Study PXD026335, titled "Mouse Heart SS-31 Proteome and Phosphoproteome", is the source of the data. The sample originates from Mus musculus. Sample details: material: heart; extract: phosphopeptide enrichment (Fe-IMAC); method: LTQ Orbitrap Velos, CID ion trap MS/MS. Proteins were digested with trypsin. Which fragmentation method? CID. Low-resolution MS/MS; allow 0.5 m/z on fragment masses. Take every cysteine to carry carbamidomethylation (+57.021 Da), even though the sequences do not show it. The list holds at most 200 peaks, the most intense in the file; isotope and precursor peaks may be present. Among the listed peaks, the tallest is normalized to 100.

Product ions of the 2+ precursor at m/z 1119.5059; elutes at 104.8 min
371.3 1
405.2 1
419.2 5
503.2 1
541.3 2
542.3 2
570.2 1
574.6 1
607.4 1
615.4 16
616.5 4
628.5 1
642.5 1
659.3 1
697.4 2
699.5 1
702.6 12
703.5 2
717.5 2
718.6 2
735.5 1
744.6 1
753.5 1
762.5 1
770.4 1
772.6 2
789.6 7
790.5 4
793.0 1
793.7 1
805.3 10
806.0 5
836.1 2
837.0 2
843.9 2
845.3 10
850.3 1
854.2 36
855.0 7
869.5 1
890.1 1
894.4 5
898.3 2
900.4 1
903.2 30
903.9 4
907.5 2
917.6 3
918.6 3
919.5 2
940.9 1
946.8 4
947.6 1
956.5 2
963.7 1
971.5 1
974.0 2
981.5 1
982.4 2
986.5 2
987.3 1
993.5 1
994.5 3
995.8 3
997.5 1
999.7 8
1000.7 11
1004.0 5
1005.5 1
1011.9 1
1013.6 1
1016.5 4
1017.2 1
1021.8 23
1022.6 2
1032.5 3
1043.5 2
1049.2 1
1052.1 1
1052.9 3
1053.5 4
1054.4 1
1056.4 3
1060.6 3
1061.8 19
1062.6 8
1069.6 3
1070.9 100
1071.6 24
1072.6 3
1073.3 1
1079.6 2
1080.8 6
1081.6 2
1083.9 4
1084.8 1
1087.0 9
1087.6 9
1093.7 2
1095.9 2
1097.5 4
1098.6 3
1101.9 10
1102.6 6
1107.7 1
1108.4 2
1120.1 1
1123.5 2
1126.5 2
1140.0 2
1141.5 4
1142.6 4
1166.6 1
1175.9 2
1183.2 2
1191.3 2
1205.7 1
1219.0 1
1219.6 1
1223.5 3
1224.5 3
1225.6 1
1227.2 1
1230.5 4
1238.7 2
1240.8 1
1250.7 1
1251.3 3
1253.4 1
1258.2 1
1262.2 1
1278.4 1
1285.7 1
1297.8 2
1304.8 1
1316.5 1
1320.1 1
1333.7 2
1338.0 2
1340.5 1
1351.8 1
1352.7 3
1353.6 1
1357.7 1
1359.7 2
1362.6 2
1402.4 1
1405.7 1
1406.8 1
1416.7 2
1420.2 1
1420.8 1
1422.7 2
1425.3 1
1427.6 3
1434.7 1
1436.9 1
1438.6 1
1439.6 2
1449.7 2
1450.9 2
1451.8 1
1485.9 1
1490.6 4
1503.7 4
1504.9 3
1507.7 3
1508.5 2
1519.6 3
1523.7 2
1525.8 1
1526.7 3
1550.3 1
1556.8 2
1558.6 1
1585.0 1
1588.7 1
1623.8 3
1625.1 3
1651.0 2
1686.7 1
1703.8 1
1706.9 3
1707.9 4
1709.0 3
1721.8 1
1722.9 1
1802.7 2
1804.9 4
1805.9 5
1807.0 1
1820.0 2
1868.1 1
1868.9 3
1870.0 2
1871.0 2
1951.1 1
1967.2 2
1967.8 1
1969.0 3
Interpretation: TFGGAPGFS[Phospho]LGS[Phospho]PLSSPVFPR, 95%
Modified residues: phosphorylation on S9 and phosphorylation on S12 | Share of listed intensity explained: 38% | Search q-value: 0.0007
Interpreted peaks: 419.2 (y3), 615.4 (y5), 616.5 (y5 iso1), 702.6 (y6), 789.6 (y7), 805.3 (y15-H3PO4++), 854.2 (y16-H3PO4++), 903.2 (y16++), 917.6 (b10-H3PO4), 999.7 (y9), 1070.9 (prec-H3PO4++), 1141.5 (b12-H3PO4), 1223.5 (y11), 1224.5 (y11 iso1), 1449.7 (b14), 1450.9 (b14 iso1), 1503.7 (y13), 1504.9 (y13 iso1), 1623.8 (b16), 1706.9 (y16-H3PO4), 1707.9 (y15), 1709.0 (y15 iso1), 1804.9 (y16), 1820.0 (b18), 1868.9 (b19-H3PO4), 1870.0 (b19-H3PO4 iso1)